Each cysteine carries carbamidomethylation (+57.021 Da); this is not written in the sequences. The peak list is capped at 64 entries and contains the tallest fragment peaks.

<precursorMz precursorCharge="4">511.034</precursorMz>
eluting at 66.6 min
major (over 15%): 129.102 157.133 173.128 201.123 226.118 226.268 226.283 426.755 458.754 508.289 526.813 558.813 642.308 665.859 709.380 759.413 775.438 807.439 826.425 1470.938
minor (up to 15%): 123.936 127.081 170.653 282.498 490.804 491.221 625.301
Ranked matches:
#1 ALDKPVSDVTVLM[Oxidation]LDRPR (prob. 0.90)
Molecular formula: C88H153N25O28S; Explained intensity: 44%; Backbone bonds with an ion: 7 of 17; Precursor neutral mass: 2040.107 Da; Order not shown by the fragments: A1-V6, L12-D15, R16-R18
Matched peaks: 157.133 (a2), 426.755 (y7-64^2), 458.754 (y7^2), 508.289 (y8^2), 526.813 (y9-64^2), 558.813 (y9^2), 665.859 (y11^2), 709.380 (y12^2), 807.439 (b15^2), 826.425 (b8)

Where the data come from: Species listed for the study: Synechocystis sp. PCC 6803 and Chlamydomonas reinhardtii. The sample: extract: co-immunoprecipitation eluate, in-gel trypsin digest. Proteolysis: trypsin. Fragmentation mode: HCD.